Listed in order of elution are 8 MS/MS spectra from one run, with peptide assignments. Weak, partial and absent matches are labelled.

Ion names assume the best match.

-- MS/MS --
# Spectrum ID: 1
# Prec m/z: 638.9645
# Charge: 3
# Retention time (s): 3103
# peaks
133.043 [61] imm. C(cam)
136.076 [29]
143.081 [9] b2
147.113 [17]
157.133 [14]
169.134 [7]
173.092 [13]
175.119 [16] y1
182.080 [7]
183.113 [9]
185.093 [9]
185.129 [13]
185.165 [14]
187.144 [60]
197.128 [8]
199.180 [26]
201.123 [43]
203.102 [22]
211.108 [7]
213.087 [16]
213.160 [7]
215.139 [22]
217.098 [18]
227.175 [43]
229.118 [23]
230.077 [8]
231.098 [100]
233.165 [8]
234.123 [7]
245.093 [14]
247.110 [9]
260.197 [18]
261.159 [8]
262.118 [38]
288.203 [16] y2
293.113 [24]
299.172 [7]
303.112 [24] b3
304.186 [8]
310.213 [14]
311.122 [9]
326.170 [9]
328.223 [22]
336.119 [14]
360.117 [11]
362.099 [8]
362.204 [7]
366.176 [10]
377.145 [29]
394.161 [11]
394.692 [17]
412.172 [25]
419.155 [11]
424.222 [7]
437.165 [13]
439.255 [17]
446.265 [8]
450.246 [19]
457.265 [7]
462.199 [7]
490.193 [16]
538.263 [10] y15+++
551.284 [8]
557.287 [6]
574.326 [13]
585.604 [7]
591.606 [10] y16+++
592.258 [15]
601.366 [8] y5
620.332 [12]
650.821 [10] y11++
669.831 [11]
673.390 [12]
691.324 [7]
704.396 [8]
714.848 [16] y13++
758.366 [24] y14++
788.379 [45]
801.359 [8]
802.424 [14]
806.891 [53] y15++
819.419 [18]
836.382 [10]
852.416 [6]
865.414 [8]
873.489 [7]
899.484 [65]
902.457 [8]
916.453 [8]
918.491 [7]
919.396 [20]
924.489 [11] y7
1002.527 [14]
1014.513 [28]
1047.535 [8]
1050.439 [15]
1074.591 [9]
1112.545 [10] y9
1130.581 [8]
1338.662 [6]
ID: AAC(+57.02)PSGASTGMH(+57.02)EALELR
Probability correct: 30%
Lower-ranked matches: AAC(+57.02)PSGASTGMHE(+57.02)ALELR (10%); none of these (60%)

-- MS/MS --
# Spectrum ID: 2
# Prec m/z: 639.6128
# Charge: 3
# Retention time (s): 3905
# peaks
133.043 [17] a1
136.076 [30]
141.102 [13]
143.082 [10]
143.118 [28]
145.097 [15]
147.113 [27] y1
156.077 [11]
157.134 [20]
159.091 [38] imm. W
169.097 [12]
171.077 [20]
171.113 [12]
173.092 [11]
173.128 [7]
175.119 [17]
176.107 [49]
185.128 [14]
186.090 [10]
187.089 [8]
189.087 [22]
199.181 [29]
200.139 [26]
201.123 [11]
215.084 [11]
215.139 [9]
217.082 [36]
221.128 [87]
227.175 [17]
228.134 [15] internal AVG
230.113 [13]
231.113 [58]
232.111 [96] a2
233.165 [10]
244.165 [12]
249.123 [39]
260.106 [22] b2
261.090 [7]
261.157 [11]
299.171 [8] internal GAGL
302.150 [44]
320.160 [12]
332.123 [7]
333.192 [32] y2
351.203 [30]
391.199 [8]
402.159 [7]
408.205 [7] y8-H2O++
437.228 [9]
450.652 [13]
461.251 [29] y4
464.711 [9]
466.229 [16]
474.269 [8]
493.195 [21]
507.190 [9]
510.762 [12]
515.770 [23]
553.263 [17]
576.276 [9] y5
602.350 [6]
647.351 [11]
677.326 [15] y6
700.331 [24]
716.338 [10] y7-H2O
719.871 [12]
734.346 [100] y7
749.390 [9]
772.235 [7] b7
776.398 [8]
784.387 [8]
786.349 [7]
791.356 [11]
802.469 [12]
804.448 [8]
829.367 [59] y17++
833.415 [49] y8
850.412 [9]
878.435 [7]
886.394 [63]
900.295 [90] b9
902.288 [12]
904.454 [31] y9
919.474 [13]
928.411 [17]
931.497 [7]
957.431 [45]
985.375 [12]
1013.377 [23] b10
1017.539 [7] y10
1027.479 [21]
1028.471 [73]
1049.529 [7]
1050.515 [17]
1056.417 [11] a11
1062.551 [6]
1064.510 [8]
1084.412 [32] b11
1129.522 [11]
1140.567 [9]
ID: C(+57.02)VSC(+57.02)ADGAGLAVGTDGAWK, carrying a sodium ion in place of a proton (+21.982 Da) at an undetermined site
Probability correct: 90%
Lower-ranked matches: none
Organism: Giardia intestinalis

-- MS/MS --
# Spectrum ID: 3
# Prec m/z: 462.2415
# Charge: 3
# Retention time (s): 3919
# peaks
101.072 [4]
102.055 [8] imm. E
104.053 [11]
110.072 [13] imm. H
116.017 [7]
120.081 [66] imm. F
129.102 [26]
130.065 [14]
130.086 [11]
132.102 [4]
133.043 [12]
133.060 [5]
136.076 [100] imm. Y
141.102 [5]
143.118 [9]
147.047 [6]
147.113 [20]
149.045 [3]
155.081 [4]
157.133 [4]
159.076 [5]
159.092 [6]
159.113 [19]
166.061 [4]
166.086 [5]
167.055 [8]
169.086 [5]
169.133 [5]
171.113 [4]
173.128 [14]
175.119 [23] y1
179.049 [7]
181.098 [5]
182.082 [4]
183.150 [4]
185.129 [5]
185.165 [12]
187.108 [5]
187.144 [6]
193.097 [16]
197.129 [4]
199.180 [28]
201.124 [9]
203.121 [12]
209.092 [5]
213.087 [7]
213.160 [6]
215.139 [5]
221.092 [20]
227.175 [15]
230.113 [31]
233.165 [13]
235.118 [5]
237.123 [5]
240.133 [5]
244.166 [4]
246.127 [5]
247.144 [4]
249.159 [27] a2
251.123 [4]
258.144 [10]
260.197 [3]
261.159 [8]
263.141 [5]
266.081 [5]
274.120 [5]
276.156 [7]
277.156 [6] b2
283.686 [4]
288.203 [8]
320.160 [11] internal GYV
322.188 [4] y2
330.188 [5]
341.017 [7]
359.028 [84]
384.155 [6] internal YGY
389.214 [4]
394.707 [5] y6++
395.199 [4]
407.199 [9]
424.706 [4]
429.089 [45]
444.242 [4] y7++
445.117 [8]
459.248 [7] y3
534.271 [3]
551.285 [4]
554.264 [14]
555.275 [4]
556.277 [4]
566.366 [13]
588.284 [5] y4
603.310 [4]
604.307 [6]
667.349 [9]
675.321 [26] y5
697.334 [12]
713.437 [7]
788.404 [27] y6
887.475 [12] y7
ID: LYGYVLSEHFR selected as M+1
Probability correct: 98%
Lower-ranked matches: none
Molecular formula: C66H94N16O17
Monoisotopic mass: 1382.6983 Da
Organism: Giardia intestinalis

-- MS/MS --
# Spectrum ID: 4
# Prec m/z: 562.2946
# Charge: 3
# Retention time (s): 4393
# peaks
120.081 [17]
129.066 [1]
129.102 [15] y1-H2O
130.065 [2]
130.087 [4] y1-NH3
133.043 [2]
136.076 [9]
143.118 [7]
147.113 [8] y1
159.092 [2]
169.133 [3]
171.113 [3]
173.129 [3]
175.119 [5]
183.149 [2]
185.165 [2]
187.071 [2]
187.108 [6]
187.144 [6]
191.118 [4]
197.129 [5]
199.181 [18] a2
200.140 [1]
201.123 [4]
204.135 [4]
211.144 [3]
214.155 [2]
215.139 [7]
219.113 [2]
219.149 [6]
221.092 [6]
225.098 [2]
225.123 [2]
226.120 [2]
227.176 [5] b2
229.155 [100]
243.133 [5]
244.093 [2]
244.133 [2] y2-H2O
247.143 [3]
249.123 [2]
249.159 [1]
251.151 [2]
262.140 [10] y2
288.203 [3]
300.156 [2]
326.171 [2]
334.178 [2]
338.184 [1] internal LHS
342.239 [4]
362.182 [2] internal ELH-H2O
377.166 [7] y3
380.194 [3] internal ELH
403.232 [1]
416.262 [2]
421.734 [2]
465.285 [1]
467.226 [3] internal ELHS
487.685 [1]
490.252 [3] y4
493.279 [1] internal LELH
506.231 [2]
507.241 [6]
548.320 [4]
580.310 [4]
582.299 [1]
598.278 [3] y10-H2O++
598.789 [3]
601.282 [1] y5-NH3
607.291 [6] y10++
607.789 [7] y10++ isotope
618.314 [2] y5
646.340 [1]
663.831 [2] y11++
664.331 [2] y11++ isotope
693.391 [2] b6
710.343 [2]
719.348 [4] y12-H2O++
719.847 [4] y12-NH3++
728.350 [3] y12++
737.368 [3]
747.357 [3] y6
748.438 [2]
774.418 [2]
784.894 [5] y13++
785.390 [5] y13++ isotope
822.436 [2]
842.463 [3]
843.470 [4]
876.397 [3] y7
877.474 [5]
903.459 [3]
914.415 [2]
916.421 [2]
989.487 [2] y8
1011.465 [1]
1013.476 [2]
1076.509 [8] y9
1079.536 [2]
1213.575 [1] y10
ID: ILELHSLEEQIDDK selected as M+3
Probability correct: 99%
Lower-ranked matches: none
Molecular formula: C73H120N18O27
Monoisotopic mass: 1680.8570 Da
Organism: Giardia intestinalis

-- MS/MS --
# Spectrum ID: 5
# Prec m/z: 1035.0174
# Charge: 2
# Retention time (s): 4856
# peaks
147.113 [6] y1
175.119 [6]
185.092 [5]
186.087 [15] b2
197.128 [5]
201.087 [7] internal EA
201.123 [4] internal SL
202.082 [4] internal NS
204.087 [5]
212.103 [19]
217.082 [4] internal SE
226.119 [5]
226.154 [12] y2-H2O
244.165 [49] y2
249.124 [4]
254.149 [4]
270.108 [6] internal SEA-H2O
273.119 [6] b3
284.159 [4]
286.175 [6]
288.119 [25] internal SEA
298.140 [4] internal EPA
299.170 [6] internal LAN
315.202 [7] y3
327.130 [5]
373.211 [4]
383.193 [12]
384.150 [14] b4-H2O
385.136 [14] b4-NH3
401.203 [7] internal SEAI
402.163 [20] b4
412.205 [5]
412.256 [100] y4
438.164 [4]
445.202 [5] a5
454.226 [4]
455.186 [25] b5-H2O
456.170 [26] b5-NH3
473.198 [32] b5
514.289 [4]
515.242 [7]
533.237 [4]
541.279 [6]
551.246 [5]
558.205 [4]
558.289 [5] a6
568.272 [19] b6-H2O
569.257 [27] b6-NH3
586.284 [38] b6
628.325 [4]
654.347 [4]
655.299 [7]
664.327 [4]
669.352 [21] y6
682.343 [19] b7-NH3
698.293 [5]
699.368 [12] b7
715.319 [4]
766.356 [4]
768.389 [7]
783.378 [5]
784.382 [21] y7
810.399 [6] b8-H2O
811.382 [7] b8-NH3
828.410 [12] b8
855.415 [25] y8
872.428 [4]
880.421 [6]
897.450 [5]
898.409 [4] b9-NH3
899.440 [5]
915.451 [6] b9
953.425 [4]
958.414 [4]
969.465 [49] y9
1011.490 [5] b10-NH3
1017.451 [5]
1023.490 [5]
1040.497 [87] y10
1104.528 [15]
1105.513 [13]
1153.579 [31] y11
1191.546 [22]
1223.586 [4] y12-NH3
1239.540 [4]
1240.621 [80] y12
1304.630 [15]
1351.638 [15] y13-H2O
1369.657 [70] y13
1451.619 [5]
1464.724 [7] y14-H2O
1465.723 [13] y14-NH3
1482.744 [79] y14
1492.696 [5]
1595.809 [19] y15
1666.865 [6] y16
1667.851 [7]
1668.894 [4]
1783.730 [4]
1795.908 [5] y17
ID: ANSEAILESLANADQEPAPK selected as M+1
Probability correct: 98%
Lower-ranked matches: none
Molecular formula: C87H142N24O34
Monoisotopic mass: 2067.0120 Da
Organism: Giardia intestinalis

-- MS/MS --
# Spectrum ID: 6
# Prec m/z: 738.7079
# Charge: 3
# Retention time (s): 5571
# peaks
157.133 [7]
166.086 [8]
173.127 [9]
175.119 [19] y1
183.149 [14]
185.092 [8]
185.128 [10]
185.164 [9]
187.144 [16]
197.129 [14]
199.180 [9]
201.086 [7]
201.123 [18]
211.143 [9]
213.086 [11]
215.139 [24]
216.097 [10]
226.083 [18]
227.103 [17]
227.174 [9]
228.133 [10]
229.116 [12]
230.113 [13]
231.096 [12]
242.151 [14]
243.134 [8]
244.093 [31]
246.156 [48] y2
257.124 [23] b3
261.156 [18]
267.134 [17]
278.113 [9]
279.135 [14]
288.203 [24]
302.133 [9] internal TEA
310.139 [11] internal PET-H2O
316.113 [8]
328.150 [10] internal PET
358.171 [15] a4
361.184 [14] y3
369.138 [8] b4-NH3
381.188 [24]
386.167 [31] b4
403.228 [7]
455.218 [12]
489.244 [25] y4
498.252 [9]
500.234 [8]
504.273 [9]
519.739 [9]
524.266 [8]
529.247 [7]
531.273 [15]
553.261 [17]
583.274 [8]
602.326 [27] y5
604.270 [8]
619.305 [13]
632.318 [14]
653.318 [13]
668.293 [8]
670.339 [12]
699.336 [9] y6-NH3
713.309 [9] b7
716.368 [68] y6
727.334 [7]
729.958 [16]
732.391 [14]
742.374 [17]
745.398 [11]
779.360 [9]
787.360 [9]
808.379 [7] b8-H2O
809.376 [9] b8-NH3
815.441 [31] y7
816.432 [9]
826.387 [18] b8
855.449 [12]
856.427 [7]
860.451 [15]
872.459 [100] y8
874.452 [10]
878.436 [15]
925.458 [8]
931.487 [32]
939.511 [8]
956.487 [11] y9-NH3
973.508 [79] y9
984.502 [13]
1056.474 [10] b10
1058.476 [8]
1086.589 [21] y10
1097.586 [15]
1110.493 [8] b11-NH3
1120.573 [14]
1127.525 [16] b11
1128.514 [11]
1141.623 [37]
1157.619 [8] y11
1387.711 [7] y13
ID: AANEPETITEALTGVNLQDAR selected as M+1
Probability correct: 99%
Lower-ranked matches: none
Molecular formula: C92H153N27O36
Monoisotopic mass: 2212.0972 Da
Organism: Giardia intestinalis

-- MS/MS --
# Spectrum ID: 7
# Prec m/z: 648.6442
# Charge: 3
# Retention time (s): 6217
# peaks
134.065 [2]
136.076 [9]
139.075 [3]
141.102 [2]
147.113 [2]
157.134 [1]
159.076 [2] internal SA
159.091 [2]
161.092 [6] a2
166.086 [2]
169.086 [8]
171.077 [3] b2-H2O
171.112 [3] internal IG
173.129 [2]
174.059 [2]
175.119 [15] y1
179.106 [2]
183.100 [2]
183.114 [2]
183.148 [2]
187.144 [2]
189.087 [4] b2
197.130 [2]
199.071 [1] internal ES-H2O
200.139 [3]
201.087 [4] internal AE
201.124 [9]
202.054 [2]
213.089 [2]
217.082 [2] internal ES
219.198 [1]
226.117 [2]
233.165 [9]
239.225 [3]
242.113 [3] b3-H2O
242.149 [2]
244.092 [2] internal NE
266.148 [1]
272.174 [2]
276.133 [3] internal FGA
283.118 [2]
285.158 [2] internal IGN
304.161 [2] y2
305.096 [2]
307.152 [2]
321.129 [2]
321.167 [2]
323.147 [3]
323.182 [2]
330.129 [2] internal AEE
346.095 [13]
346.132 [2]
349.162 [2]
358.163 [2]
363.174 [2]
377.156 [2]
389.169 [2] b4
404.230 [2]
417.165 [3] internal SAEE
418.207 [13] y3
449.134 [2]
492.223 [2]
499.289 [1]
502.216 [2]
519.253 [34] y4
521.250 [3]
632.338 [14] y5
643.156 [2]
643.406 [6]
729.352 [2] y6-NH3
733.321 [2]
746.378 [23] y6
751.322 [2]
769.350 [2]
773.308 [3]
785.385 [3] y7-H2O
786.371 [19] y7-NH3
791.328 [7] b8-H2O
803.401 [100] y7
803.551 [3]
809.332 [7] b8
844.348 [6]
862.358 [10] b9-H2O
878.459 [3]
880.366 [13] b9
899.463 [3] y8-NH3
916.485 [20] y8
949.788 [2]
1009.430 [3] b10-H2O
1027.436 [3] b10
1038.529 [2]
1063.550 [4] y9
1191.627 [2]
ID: TSAEESFGAFIGNLTNER selected as M+1
Probability correct: 99%
Lower-ranked matches: none
Molecular formula: C83H127N23O31
Monoisotopic mass: 1941.9068 Da
Organism: Giardia intestinalis

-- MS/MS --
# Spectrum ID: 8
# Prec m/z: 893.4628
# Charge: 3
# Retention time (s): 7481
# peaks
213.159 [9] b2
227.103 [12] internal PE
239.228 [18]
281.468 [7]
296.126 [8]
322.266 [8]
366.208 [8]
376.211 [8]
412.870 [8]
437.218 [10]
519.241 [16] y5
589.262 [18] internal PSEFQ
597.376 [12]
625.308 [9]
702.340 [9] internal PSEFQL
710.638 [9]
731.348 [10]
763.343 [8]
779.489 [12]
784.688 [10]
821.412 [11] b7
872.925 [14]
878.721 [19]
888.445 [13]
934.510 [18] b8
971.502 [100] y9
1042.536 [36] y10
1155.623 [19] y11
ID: IVFFGEQLPSEFQLAPEIIGDAEK selected as M+1
Probability correct: 85%
Lower-ranked matches: none of these (15%)
Molecular formula: C125H189N27O38
Monoisotopic mass: 2676.3687 Da
Organism: Giardia intestinalis

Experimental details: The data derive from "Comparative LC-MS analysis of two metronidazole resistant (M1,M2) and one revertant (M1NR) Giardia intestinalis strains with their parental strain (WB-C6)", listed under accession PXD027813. The material is from Giardia lamblia ATCC 50803. Proteomic comparison of two UV-mutagenesis-derived, in vitro selected metronidazole-resistant Giardia intestinalis lines (M1, M2) and a spontaneous sensitive revertant (M1NR) with their parental line WB-C6, to find changes underlying metronidazole resistance. Four replicates per line were grown without metronidazole; M1 was also grown with 20 µM metronidazole. Experimental condition: material: trophozoite cells; medium: TYI-S-33; strain: WB-C6; genotype: parental, metronidazole sensitive. The digestion used trypsin. Spectra were acquired by HCD fragmentation; the instrument was Q Exactive Plus.